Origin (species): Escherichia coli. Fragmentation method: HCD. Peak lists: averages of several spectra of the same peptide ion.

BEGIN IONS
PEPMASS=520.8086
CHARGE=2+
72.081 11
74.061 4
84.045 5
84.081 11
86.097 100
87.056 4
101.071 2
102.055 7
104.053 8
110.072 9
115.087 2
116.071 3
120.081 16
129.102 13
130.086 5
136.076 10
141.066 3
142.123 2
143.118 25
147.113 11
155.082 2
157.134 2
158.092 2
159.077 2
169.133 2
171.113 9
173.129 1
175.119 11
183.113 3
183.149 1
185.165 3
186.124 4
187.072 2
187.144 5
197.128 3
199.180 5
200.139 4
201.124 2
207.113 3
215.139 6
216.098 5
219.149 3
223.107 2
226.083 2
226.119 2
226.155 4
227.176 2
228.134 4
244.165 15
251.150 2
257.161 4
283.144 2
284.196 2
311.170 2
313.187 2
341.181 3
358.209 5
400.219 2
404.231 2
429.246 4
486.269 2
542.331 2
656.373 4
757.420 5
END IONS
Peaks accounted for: 147.113 y1 +K, 244.165 y2 +P, 358.209 y3 +N, 429.246 y4 +A, 542.331 y5 +L, 656.373 y6 +N, 757.420 y7 +T, 171.113 b2 +GL, 284.196 b3 +L, 129.102 y1-H2O, 130.086 y1-NH3, 226.155 y2-H2O, 341.181 y3-NH3, 143.118 a2, 187.144 int LT-CO, 197.128 int LT-H2O, 199.180 int LL-CO, 200.139 int NL-CO, 215.139 int LT, 216.098 int TN, 227.176 int LL, 228.134 int NL, 283.144 int ANP, 400.219 int TNLA, 74.061 immonium T, 84.081 immonium K-NH3, 86.097 immonium L/I, 87.056 immonium N
Match: GLLTNLANPK
Estimated confidence: firm, 99%
Elemental formula: C46H81N13O14; Matched intensity: 66%; Bonds covered: 8 of 9; Source protein: Threonine efflux protein (rhtC, P0AG38); Protein's organism: Escherichia coli; Residues the ladder does not order: G1-L2